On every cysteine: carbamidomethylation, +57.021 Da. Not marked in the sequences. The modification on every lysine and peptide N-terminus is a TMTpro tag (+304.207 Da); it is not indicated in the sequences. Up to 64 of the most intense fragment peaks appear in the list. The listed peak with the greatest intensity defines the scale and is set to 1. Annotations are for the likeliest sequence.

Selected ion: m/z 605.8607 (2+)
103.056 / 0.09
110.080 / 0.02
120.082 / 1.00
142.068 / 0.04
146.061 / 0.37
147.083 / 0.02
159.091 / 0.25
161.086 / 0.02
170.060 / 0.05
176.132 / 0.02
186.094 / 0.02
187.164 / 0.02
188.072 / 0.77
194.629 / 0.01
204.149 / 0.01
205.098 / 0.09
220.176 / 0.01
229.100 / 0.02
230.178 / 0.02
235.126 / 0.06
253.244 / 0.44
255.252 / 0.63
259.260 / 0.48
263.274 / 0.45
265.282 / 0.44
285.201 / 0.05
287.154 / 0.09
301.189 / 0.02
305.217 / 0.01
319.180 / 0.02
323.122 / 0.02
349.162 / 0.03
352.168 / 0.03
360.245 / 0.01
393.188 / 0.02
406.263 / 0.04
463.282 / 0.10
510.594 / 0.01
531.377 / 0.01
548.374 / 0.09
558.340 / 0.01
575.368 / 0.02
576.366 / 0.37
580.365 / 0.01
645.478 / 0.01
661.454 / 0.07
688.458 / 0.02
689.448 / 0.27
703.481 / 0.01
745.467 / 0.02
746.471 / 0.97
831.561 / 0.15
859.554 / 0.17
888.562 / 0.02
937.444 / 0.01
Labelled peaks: 120.08 = immonium F, 159.09 = immonium W, 205.10 = y1, 352.17 = y2, 406.26 = b1, 463.28 = b2, 548.37 = a3, 576.37 = b3, 661.45 = a4, 689.45 = b4, 746.47 = b5, 831.56 = a6, 859.55 = b6
Candidates, best first: {"TGLLGIFW": "99%"}
PTMs: only the fixed ones | Formula: C54[13C]7H92N10[15N]2O13 | Calculated monoisotopic mass: 1209.7082 Da | Precursor mass error: -1.1 ppm | Matched intensity: 45% | Backbone bonds with an ion: 7 of 7 | Measured neutral mass: 1209.707 Da | Residues the ladder does not order: none

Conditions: Organism(s): Cricetulus griseus. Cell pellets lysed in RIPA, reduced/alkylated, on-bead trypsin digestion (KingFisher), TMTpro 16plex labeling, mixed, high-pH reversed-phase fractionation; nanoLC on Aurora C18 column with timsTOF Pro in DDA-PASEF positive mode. Experimental condition: run type: fraction series; strain: CHO-K1 GS; material: cells; extract: tryptic peptides, high pH reversed-phase fraction; fraction: fraction 4. Enzyme: trypsin. Acquisition was done on timsTOF Pro.